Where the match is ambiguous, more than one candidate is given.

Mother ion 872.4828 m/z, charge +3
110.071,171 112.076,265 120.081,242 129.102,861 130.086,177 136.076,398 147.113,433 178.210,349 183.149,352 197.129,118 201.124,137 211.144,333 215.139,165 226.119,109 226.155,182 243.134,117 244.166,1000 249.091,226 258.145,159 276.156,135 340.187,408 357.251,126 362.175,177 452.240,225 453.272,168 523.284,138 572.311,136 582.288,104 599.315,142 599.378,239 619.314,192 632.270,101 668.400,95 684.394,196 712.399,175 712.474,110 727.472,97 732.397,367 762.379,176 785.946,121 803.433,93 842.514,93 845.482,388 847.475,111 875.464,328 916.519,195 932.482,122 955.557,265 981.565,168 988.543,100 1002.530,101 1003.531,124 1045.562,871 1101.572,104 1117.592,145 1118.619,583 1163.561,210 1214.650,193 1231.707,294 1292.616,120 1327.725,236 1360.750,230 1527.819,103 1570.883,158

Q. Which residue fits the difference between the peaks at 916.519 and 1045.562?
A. The match is glutamate (E): gap 129.043, residue mass 129.043.

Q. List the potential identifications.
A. M(+15.99)TIKEIIAEPLEIYNENKILPK, confident, 99%

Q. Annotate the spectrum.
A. 147.113 y1 | 244.166 y2 | 357.251 y3 | 712.474 y6 | 955.557 y8 | 1118.619 y9 | 1231.707 y10 | 1360.750 y11 | 1570.883 y13 | 785.946 y13++ | 249.091 b2 | 362.175 b3 | 619.314 b5 | 732.397 b6 | 845.482 b7 | 916.519 b8 | 1045.562 b9 | 523.284 b9++ | 129.102 y1-H2O | 130.086 y1-NH3 | 226.155 y2-H2O | 668.400 b6-CH4SO | 981.565 b9-CH4SO | 183.149 int PL-CO | 197.129 int TI-H2O | 211.144 int PL | 215.139 int TI | 243.134 int EI | 258.145 int KE | 340.187 int EPL | 453.272 int PLEI | 136.076 Y immonium

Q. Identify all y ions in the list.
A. y1, y2, y3, y6, y8, y9, y10, y11 and y13.